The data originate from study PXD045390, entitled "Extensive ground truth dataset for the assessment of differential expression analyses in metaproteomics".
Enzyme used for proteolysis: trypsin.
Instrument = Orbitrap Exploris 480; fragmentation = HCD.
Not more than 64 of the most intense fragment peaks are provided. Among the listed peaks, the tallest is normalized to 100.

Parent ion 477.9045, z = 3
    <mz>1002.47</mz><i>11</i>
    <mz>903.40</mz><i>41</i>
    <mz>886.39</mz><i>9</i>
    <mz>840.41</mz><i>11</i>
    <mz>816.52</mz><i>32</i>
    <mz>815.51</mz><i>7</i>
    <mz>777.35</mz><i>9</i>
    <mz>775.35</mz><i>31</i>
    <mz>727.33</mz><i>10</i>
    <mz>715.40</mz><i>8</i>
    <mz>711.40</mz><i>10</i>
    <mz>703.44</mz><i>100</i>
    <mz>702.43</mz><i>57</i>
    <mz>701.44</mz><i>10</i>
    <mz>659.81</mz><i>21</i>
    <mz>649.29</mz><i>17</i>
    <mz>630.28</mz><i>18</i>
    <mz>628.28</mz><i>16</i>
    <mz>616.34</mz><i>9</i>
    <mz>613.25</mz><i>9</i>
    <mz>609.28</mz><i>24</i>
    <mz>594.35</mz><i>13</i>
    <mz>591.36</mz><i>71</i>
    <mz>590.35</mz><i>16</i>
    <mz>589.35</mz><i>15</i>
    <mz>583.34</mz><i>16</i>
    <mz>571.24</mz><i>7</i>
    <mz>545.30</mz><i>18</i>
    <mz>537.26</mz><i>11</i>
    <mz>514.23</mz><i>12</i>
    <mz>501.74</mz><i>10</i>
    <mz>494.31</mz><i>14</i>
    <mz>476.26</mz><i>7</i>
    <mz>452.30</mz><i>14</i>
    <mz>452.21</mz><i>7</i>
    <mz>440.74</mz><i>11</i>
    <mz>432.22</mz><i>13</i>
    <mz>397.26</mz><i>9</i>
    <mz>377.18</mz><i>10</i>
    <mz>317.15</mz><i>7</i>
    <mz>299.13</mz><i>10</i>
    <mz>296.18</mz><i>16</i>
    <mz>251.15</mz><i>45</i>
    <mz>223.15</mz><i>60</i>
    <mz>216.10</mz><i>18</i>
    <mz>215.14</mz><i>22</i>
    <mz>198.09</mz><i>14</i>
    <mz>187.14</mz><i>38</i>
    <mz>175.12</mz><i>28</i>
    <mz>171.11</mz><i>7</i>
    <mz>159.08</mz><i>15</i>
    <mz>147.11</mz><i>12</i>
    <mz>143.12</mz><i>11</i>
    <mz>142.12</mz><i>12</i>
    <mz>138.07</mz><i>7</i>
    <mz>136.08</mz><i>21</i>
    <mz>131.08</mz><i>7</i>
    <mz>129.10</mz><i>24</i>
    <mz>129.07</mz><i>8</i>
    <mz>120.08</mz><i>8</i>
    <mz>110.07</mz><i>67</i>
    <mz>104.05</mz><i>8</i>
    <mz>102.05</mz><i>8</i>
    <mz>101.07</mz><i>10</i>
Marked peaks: 101.07 [immonium Q], 110.07 [immonium H], 120.08 [immonium F], 175.12 [y1], 187.14 [a2], 198.09 [int. GSA-H2O], 215.14 [b2], 216.10 [int. GSA], 317.15 [int. TGSA], 377.18 [y3], 452.21 [y7 2+], 501.74 [y8 2+], 514.23 [y4], 537.26 [y9 2+], 609.28 [y11 2+], 628.28 [y5], 659.81 [y12 2+], 775.35 [y6], 903.40 [y7], 1002.47 [y8]
Rank 1: ITGSAVQFNHSDR (confidence 99%)
Mods: none | Theoretical neutral mass: 1430.6902 Da | Precursor error: +1.0 ppm | Explained intensity: 33% | Measured neutral mass: 1430.692 Da
Probably mixed in: NETREPLPPHLK (3+), giving 147.11 [y1], 397.26 [y3], 494.31 [y4], 591.36 [y5], 630.28 [b5], 727.33 [b6], 840.41 [b7]